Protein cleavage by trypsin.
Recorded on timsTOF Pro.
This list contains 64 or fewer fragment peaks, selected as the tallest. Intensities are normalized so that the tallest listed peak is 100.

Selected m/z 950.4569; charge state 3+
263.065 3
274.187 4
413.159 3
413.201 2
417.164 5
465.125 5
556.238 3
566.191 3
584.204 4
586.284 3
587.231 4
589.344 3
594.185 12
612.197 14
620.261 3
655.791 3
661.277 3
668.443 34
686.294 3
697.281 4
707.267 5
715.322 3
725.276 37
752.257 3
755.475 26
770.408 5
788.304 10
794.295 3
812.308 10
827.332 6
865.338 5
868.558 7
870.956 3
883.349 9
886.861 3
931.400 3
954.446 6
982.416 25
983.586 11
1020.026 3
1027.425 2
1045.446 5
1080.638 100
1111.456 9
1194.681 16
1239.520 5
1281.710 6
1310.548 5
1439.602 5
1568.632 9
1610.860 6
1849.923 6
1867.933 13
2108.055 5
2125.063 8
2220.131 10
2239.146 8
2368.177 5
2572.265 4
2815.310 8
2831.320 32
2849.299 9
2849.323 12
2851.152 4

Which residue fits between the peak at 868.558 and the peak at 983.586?
The step is 115.028; aspartate (D) has residue mass 115.027 and matches it.

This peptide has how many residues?
26 residues.

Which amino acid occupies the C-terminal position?
Arginine, symbol R.

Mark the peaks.
y_2+ +VR at 274.187, y_6+ at 668.443, y_7+ +S at 755.475, y_8+ +L at 868.558, y_9+ +D at 983.586, y_10+ +P at 1080.638, y_11+ +N at 1194.681, y_12+ +S at 1281.710, y_14++ +EE at 770.408, y_17+ +EQA at 1867.933, y_20+ +SAV at 2125.063, b_2+ +DM[Oxidation] at 263.065, b_4+ +DS at 465.125, b_5+ +F at 612.197, b_6+ +I at 725.276, b_7+ +S at 812.308, b_8+ +A at 883.349, b_9+ +V at 982.416, b_10+ +E at 1111.456, b_11+ +Q at 1239.520, b_12+ +A at 1310.548, b_13+ +E at 1439.602, b_14+ +E at 1568.632, y_17-H2O+ at 1849.923, y_20-NH3+ at 2108.055, y_21-H2O+ at 2220.131, y_22-NH3+ at 2368.177, b_5-H2O+ at 594.185, b_6-CH4SO+ at 661.277, b_6-H2O+ at 707.267, b_7-H2O+ at 794.295, b_8-H2O+ at 865.338, a_5+ at 584.204, a_6+ at 697.281, int(PDLS) at 413.201, int(AEES) at 417.164

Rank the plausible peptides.
DM[Oxidation]DSFISAVEQAEESNPDLSPLALVR
ID confidence: 99%

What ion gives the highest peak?
For m/z 1080.638, the assignment is y_10+: the last 10 residues (PDLSPLALVR), charge 1+.

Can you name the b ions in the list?
b2, b4, b5, b6, b7, b8, b9, b10, b11, b12, b13 and b14.

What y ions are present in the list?
y2, y6, y7, y8, y9, y10, y11, y12, y14, y17 and y20.

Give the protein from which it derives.
N-acetylmuramoyl-L-alanine amidase (LOC106564993, A0A1S3L7S4, Salmo salar), residues 27 to 52 (other genes whose proteins hold it: 1).